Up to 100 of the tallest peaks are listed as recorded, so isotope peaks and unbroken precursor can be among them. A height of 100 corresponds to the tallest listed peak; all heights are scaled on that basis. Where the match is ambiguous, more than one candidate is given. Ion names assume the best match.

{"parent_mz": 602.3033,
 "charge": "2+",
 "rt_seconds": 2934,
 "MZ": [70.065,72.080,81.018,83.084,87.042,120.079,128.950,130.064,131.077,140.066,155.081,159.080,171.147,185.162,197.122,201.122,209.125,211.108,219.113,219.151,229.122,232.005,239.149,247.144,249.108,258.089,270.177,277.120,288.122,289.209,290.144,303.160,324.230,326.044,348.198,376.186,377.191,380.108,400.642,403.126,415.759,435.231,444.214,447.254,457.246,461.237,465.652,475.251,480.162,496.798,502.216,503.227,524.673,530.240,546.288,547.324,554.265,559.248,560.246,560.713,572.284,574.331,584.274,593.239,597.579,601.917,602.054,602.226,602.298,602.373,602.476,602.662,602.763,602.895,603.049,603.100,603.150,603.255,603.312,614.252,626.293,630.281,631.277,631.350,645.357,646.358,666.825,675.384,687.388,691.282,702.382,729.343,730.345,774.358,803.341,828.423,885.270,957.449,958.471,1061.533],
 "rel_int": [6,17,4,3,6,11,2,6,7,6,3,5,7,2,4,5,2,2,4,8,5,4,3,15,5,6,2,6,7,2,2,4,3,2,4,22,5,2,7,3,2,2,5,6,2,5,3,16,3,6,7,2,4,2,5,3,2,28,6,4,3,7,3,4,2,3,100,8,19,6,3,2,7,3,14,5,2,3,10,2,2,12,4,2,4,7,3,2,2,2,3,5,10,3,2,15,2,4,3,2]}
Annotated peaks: 290.144 -> y2 +DR; 502.216 -> y4 +PD; 559.248 -> y5 +G; 630.281 -> y6 +A; 729.343 -> y7 +V; 828.423 -> y8 +V; 957.449 -> y9 +E; 247.144 -> b2 +VF; 376.186 -> b3 +E; 475.251 -> b4 +V; 574.331 -> b5 +V; 645.357 -> b6 +A; 702.382 -> b7 +G; 457.246 -> b4-H2O; 219.151 -> a2; 348.198 -> a3; 602.298 -> parent++; 155.081 -> int. GP; 70.065 -> immonium P; 72.080 -> immonium V; 120.079 -> immonium F; 377.191 -> b3 M+1; 560.246 -> y5 M+1
Sequence: VFEVVAGPDDR (prob. 99%)
Modifications: none; Monoisotopic mass: 1202.5932 Da; Error: -0.9 ppm; Share of listed intensity explained: 35%; From protein: Uncharacterized protein (HFX_1464, I3R4L2); Organism: Haloferax mediterranei; Order taken from the database: V1-F2, P8-D9, D10-R11

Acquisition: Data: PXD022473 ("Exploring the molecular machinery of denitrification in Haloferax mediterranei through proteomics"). The sample under study is from Haloferax mediterranei ATCC 33500. Sample details: strain: R-4 (ATCC 33500); material: membrane fraction (detergent micelles); genotype: wild type; treatment: anaerobic with 50 mM nitrate (denitrifying); time: 6 days anaerobic incubation; medium: 20% salt water with 0.5% yeast extract; extract: Triton X-100 solubilised membrane proteins; method: reversed-phase peptide LC, positive ESI QTOF, Auto MS/MS. The digesting enzyme was trypsin. Fragmentation was carried out by CID.